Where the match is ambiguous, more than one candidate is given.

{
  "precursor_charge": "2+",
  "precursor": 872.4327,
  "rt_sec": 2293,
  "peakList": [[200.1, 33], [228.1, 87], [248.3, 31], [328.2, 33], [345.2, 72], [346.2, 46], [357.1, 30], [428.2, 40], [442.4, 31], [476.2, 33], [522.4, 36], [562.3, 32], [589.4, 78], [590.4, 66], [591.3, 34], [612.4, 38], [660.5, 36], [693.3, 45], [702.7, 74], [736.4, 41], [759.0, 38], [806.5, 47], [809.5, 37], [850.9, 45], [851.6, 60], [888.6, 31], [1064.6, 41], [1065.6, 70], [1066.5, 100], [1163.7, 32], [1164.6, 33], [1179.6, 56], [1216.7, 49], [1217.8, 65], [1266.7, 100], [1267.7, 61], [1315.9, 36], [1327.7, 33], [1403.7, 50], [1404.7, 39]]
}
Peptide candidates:
#1 (+43.01)-LALHSIMENTDDITK [55%]
#2 another sequence or form [45%]
Peak annotations: 248.3 is y2; 476.2 is y4; 806.5 is y7; 1066.5 is y9; 1179.6 is y10; 1266.7 is y11; 1403.7 is y12; 759.0 is y13^2+; 228.1 is b2; 809.5 is b7; 200.1 is a2; 1267.7 is y11 M+1; 1404.7 is y12 M+1

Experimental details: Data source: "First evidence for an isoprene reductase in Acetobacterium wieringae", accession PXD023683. Conditions of this sample: organism: enrichment culture (Acetobacterium wieringae and Comamonas sp.); material: cells; medium: H2/bicarbonate minimal medium; treatment: isoprene; time: 10 days. For digestion, trypsin was used. Data were collected with HCD fragmentation on Orbitrap Fusion Lumos. Fragment tolerance: 0.5 m/z.